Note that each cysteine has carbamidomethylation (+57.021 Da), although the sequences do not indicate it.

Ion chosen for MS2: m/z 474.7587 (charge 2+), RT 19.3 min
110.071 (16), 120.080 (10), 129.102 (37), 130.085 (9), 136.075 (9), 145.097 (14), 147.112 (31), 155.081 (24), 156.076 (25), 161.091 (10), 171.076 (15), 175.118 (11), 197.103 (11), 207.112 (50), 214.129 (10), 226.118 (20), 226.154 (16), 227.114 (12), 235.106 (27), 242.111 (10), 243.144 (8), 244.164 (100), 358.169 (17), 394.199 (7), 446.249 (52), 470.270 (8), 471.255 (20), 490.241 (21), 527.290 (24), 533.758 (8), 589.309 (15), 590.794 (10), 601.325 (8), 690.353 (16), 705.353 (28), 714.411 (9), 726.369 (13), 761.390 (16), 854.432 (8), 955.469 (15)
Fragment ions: {"147.112": "y1+", "244.164": "y2+", "601.325": "y5+", "714.411": "y6+", "235.106": "b2+", "705.353": "b6+", "129.102": "y1-H2O+", "130.085": "y1-NH3+", "226.154": "y2-H2O+", "207.112": "a2+", "358.169": "int NKD", "471.255": "int LNKD", "120.080": "Imm-F"}
Peptide: SFLNKDPK, near certain, 99%
Chemical formula: C43H69N11O13 | Theoretical neutral mass: 947.5076 Da | Error: -5.0 ppm | Bond coverage: 4 of 7 | Protein match: Protein kinase C iota type (PRKCI, P41743) | Residues whose order the peaks leave open: S1-F2, N4-D6

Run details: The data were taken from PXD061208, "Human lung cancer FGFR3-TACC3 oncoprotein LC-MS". Species: Homo sapiens. Recorded for this sample: strain: A549; material: cell lysate immunoprecipitate; extract: anti-FLAG immunoprecipitation. The peptides result from digestion with trypsin. Note that the data were acquired on Orbitrap Exploris 480 with HCD fragmentation.